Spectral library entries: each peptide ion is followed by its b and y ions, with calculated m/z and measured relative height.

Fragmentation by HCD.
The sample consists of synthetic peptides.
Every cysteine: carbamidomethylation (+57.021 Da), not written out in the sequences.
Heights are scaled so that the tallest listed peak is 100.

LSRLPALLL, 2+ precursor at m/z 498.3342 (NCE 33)
Mz = 132.102, intensity = 12, assignment = y_1
Mz = 201.123, intensity = 1, assignment = b_2
Mz = 235.658, intensity = 1, assignment = b_4²⁺
Mz = 245.186, intensity = 17, assignment = y_2
Mz = 284.184, intensity = 1, assignment = b_5²⁺
Mz = 319.703, intensity = 5, assignment = b_6²⁺
Mz = 357.224, intensity = 4, assignment = b_3
Mz = 358.270, intensity = 1, assignment = y_3
Mz = 376.245, intensity = 10, assignment = b_7²⁺
Mz = 432.787, intensity = 1, assignment = b_8²⁺
Mz = 470.309, intensity = 4, assignment = b_4
Mz = 526.360, intensity = 1, assignment = y_5
Mz = 567.361, intensity = 1, assignment = b_5
Mz = 638.398, intensity = 37, assignment = b_6
Mz = 751.482, intensity = 100, assignment = b_7
Mz = 795.545, intensity = 1, assignment = y_7
Mz = 864.567, intensity = 16, assignment = b_8
Mz = 882.577, intensity = 1, assignment = y_8

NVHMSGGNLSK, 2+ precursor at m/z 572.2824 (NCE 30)
Mz = 147.113, intensity = 23, assignment = y_1
Mz = 214.119, intensity = 6, assignment = b_2
Mz = 234.145, intensity = 14, assignment = y_2
Mz = 347.229, intensity = 2, assignment = y_3
Mz = 351.178, intensity = 25, assignment = b_3
Mz = 399.172, intensity = 2, assignment = b_8²⁺
Mz = 465.727, intensity = 100, assignment = y_9²⁺
Mz = 482.218, intensity = 5, assignment = b_4
Mz = 515.261, intensity = 7, assignment = y_10²⁺
Mz = 518.293, intensity = 2, assignment = y_5
Mz = 575.315, intensity = 7, assignment = y_6
Mz = 662.347, intensity = 37, assignment = y_7
Mz = 793.387, intensity = 53, assignment = y_8
Mz = 797.336, intensity = 8, assignment = b_8
Mz = 910.420, intensity = 6, assignment = b_9
Mz = 930.446, intensity = 35, assignment = y_9
Mz = 997.452, intensity = 2, assignment = b_10

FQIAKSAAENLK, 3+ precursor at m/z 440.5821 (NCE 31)
Mz = 147.113, intensity = 96, assignment = y_1
Mz = 260.197, intensity = 21, assignment = y_2
Mz = 276.134, intensity = 67, assignment = b_2
Mz = 287.663, intensity = 10, assignment = y_5²⁺
Mz = 374.240, intensity = 21, assignment = y_3
Mz = 389.218, intensity = 12, assignment = b_3
Mz = 430.745, intensity = 57, assignment = y_8²⁺
Mz = 466.264, intensity = 54, assignment = y_9²⁺
Mz = 503.282, intensity = 15, assignment = y_4
Mz = 522.806, intensity = 70, assignment = y_10²⁺
Mz = 574.320, intensity = 92, assignment = y_5
Mz = 586.835, intensity = 24, assignment = y_11²⁺
Mz = 587.317, intensity = 15, assignment = b_11²⁺
Mz = 645.357, intensity = 43, assignment = y_6
Mz = 732.389, intensity = 100, assignment = y_7
Mz = 860.484, intensity = 25, assignment = y_8
Mz = 931.521, intensity = 17, assignment = y_9

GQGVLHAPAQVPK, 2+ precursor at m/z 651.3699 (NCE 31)
Mz = 147.113, intensity = 7, assignment = y_1
Mz = 186.087, intensity = 12, assignment = b_2
Mz = 243.109, intensity = 13, assignment = b_3
Mz = 244.166, intensity = 100, assignment = y_2
Mz = 342.177, intensity = 9, assignment = b_4
Mz = 343.234, intensity = 8, assignment = y_3
Mz = 424.243, intensity = 11, assignment = y_8²⁺
Mz = 455.261, intensity = 4, assignment = b_5
Mz = 480.257, intensity = 6, assignment = b_10²⁺
Mz = 480.785, intensity = 9, assignment = y_9²⁺
Mz = 529.791, intensity = 2, assignment = b_11²⁺
Mz = 530.319, intensity = 1, assignment = y_10²⁺
Mz = 558.830, intensity = 11, assignment = y_11²⁺
Mz = 592.320, intensity = 15, assignment = b_6
Mz = 639.382, intensity = 30, assignment = y_6
Mz = 663.357, intensity = 37, assignment = b_7
Mz = 710.420, intensity = 24, assignment = y_7
Mz = 831.447, intensity = 6, assignment = b_9
Mz = 847.478, intensity = 30, assignment = y_8
Mz = 959.506, intensity = 25, assignment = b_10
Mz = 960.562, intensity = 20, assignment = y_9
Mz = 1058.574, intensity = 57, assignment = b_11
Mz = 1116.652, intensity = 5, assignment = y_11

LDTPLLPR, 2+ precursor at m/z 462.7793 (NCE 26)
Mz = 175.119, intensity = 9, assignment = y_1
Mz = 229.118, intensity = 57, assignment = b_2
Mz = 272.172, intensity = 21, assignment = y_2
Mz = 298.200, intensity = 71, assignment = y_5²⁺
Mz = 330.166, intensity = 23, assignment = b_3
Mz = 348.724, intensity = 62, assignment = y_6²⁺
Mz = 385.256, intensity = 16, assignment = y_3
Mz = 406.237, intensity = 5, assignment = y_7²⁺
Mz = 427.219, intensity = 2, assignment = b_4
Mz = 498.340, intensity = 21, assignment = y_4
Mz = 540.303, intensity = 3, assignment = b_5
Mz = 595.393, intensity = 100, assignment = y_5
Mz = 696.440, intensity = 31, assignment = y_6
Mz = 811.467, intensity = 17, assignment = y_7

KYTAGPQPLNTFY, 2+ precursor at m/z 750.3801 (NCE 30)
Mz = 182.081, intensity = 29, assignment = y_1
Mz = 292.166, intensity = 11, assignment = b_2
Mz = 329.150, intensity = 64, assignment = y_2
Mz = 373.695, intensity = 6, assignment = b_7²⁺
Mz = 393.213, intensity = 9, assignment = b_3
Mz = 422.222, intensity = 11, assignment = b_8²⁺
Mz = 430.197, intensity = 5, assignment = y_3
Mz = 464.250, intensity = 19, assignment = b_4
Mz = 478.764, intensity = 5, assignment = b_9²⁺
Mz = 521.272, intensity = 11, assignment = b_5
Mz = 535.785, intensity = 7, assignment = b_10²⁺
Mz = 544.240, intensity = 4, assignment = y_4
Mz = 586.309, intensity = 49, assignment = b_11²⁺
Mz = 659.843, intensity = 3, assignment = b_12²⁺
Mz = 746.383, intensity = 100, assignment = b_7
Mz = 754.377, intensity = 28, assignment = y_6
Mz = 843.436, intensity = 3, assignment = b_8
Mz = 956.520, intensity = 46, assignment = b_9
Mz = 979.488, intensity = 2, assignment = y_8
Mz = 1036.510, intensity = 6, assignment = y_9
Mz = 1070.563, intensity = 25, assignment = b_10
Mz = 1107.547, intensity = 1, assignment = y_10
Mz = 1171.611, intensity = 31, assignment = b_11
Mz = 1318.679, intensity = 5, assignment = b_12

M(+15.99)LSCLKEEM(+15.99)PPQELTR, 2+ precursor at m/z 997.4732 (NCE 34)
Mz = 175.119, intensity = 8, assignment = y_1
Mz = 261.127, intensity = 19, assignment = b_2
Mz = 348.159, intensity = 10, assignment = b_3
Mz = 389.251, intensity = 9, assignment = y_3
Mz = 687.340, intensity = 12, assignment = y_11²⁺
Mz = 743.405, intensity = 8, assignment = y_6
Mz = 840.457, intensity = 100, assignment = y_7
Mz = 987.493, intensity = 12, assignment = y_8
Mz = 1116.535, intensity = 13, assignment = y_9
Mz = 1245.578, intensity = 17, assignment = y_10
Mz = 1373.673, intensity = 12, assignment = y_11

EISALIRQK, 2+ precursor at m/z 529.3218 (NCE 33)
Mz = 147.113, intensity = 3, assignment = y_1
Mz = 243.134, intensity = 12, assignment = b_2
Mz = 272.682, intensity = 1, assignment = y_4²⁺
Mz = 275.171, intensity = 2, assignment = y_2
Mz = 329.224, intensity = 7, assignment = y_5²⁺
Mz = 330.166, intensity = 3, assignment = b_3
Mz = 364.742, intensity = 6, assignment = y_6²⁺
Mz = 401.203, intensity = 3, assignment = b_4
Mz = 408.259, intensity = 24, assignment = y_7²⁺
Mz = 431.272, intensity = 16, assignment = y_3
Mz = 464.801, intensity = 5, assignment = y_8²⁺
Mz = 514.287, intensity = 1, assignment = b_5
Mz = 544.357, intensity = 33, assignment = y_4
Mz = 627.371, intensity = 1, assignment = b_6
Mz = 657.441, intensity = 30, assignment = y_5
Mz = 728.478, intensity = 22, assignment = y_6
Mz = 783.472, intensity = 2, assignment = b_7
Mz = 815.510, intensity = 100, assignment = y_7
Mz = 911.531, intensity = 2, assignment = b_8
Mz = 928.594, intensity = 2, assignment = y_8

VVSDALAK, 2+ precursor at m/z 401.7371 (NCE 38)
Mz = 147.113, intensity = 28, assignment = y_1
Mz = 199.144, intensity = 17, assignment = b_2
Mz = 218.150, intensity = 42, assignment = y_2
Mz = 331.234, intensity = 21, assignment = y_3
Mz = 517.298, intensity = 7, assignment = y_5
Mz = 604.330, intensity = 100, assignment = y_6
Mz = 703.398, intensity = 34, assignment = y_7

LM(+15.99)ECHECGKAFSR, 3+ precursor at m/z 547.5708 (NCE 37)
Mz = 175.119, intensity = 41, assignment = y_1
Mz = 261.127, intensity = 12, assignment = b_2
Mz = 262.151, intensity = 13, assignment = y_2
Mz = 409.219, intensity = 37, assignment = y_3
Mz = 413.205, intensity = 17, assignment = y_7²⁺
Mz = 480.257, intensity = 100, assignment = y_4
Mz = 546.256, intensity = 69, assignment = y_9²⁺
Mz = 608.352, intensity = 18, assignment = y_5
Mz = 626.271, intensity = 75, assignment = y_10²⁺
Mz = 665.373, intensity = 51, assignment = y_6
Mz = 690.793, intensity = 55, assignment = y_11²⁺
Mz = 764.310, intensity = 30, assignment = y_12²⁺
Mz = 825.404, intensity = 81, assignment = y_7
Mz = 954.446, intensity = 72, assignment = y_8
Mz = 1091.505, intensity = 22, assignment = y_9